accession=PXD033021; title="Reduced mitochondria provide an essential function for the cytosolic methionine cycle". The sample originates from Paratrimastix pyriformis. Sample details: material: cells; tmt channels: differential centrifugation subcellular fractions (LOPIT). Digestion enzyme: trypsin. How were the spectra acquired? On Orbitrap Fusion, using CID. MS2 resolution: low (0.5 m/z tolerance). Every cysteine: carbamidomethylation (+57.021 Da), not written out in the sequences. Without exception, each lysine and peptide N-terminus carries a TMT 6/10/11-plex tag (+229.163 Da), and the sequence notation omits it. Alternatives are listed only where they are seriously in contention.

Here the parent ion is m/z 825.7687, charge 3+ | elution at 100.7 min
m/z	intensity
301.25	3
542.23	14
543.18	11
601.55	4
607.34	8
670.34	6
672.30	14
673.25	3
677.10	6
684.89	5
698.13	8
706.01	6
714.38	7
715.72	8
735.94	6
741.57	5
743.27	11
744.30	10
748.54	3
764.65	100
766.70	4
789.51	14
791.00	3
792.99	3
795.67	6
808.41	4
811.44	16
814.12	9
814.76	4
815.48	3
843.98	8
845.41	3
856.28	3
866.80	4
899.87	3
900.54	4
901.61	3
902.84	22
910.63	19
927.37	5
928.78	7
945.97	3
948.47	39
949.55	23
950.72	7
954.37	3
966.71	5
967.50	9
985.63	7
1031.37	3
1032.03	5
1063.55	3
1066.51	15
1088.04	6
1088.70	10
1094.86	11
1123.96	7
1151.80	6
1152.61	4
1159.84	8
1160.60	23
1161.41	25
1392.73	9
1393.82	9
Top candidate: ALEEAALRPTMDGTITCQIR 99%
Formula: C101[13C]4H180N29[15N]O34S2 | Calculated mass: 2474.2824 Da | Bonds covered: 12 of 19 | Species: Paratrimastix pyriformis | Order taken from the database: P9-M11, T14-I15, T16-Q18, I19-R20
Marked peaks:
301.25	3	b(1)
542.23	14	b(8)(2+)
543.18	11	?
601.55	4	?
607.34	8	?
670.34	6	?
672.30	14	b(4)
673.25	3	b(4) isotope
677.10	6	y(5)
684.89	5	?
698.13	8	?
706.01	6	?
714.38	7	?
715.72	8	?
735.94	6	?
741.57	5	?
743.27	11	b(5)
744.30	10	?
748.54	3	?
764.65	100	b(12)(2+)
766.70	4	?
789.51	14	?
791.00	3	?
792.99	3	b(13)(2+)
795.67	6	?
808.41	4	?
811.44	16	?
814.12	9	b(6)
814.76	4	?
815.48	3	?
843.98	8	?
845.41	3	?
856.28	3	?
866.80	4	y(15)(2+)
899.87	3	b(15)(2+)
900.54	4	?
901.61	3	?
902.84	22	y(16)(2+)
910.63	19	?
927.37	5	b(7)
928.78	7	?
945.97	3	?
948.47	39	y(8)
949.55	23	y(8) isotope
950.72	7	?
954.37	3	?
966.71	5	?
967.50	9	?
985.63	7	?
1031.37	3	y(18)(2+)
1032.03	5	?
1063.55	3	y(9)
1066.51	15	b(8)-NH3
1088.04	6	y(19)(2+)
1088.70	10	?
1094.86	11	b(18)(2+)
1123.96	7	?
1151.80	6	?
1152.61	4	?
1159.84	8	?
1160.60	23	?
1161.41	25	?
1392.73	9	y(12)
1393.82	9	y(12) isotope